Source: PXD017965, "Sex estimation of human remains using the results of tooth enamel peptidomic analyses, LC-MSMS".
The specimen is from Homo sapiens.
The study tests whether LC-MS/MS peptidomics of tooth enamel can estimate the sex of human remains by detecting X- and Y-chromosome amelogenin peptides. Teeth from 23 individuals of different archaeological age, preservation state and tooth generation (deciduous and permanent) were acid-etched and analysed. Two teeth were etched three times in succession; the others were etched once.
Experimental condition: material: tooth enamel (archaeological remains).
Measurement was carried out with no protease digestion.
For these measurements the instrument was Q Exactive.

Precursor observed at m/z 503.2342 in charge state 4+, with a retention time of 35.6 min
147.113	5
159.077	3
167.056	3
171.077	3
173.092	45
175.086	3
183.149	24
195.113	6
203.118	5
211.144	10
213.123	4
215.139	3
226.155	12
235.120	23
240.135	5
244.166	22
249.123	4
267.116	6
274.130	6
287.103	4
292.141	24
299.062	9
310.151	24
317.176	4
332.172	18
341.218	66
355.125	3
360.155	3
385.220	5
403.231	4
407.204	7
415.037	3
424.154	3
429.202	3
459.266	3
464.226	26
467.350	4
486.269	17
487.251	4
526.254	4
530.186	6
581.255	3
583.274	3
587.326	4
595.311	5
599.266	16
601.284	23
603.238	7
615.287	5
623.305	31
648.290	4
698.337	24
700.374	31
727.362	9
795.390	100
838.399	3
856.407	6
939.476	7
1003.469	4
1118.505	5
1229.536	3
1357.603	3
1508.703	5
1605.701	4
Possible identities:
1. M(+15.99)FEQDFEKPKEEDPPK, probable
Molecular formula: C89H132N20O31S
Monoisotopic mass: 2008.9088 Da
Precursor mass error: -0.6 ppm
Backbone bonds with an ion: 5 of 15
Species: Homo sapiens
Order taken from the database: M1-E3, Q4-K8, P9-D13
Fragment annotation: 147.113 y1 | 226.155 y2-H2O | 244.166 y2 | 267.116 a2 | 341.218 y3 | 360.155 b3-CH4SO | 424.154 b3 | 603.238 b5-CH4SO | 939.476 y8 | 1605.701 b13-CH4SO